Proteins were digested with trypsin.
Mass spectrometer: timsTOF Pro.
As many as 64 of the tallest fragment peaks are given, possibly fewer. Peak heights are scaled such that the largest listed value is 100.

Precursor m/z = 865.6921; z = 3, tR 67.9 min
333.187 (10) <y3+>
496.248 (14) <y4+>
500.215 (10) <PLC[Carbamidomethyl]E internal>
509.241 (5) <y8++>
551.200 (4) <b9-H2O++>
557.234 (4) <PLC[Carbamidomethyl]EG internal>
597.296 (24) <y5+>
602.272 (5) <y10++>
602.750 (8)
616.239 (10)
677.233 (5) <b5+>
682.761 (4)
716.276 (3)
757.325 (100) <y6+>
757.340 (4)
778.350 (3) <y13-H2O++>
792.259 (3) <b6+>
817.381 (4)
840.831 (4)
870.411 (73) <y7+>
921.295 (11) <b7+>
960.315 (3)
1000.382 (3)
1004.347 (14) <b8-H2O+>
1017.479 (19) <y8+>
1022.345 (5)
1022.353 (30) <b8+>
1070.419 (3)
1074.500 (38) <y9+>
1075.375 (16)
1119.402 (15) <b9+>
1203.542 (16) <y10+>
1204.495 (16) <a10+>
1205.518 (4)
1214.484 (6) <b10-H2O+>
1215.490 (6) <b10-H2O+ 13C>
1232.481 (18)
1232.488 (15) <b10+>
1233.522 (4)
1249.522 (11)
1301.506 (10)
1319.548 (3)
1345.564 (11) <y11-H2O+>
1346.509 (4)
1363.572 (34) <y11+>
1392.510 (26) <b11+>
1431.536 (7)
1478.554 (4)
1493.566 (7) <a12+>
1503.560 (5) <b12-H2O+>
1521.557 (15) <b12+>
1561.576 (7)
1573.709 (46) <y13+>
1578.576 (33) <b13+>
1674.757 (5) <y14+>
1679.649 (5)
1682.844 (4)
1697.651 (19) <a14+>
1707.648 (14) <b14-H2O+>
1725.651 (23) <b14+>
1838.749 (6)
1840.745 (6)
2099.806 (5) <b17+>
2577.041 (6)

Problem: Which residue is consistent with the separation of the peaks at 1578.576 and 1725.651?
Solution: It works out to 147.075, which fits phenylalanine (F) (residue mass 147.068).

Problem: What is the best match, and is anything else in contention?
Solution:
  YDC[Carbamidomethyl]THDETPLC[Carbamidomethyl]EGFLC[Carbamidomethyl]TYTGR, high, 99%

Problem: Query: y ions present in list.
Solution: y3, y4, y5, y6, y7, y8, y9, y10, y11, y13 and y14.

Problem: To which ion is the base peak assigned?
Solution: mz=757.325; ion=y6+; description=the last 6 residues (CTYTGR), charge 1+

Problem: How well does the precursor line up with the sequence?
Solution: We calculate m/z 865.6910, so the error is +1.3 ppm.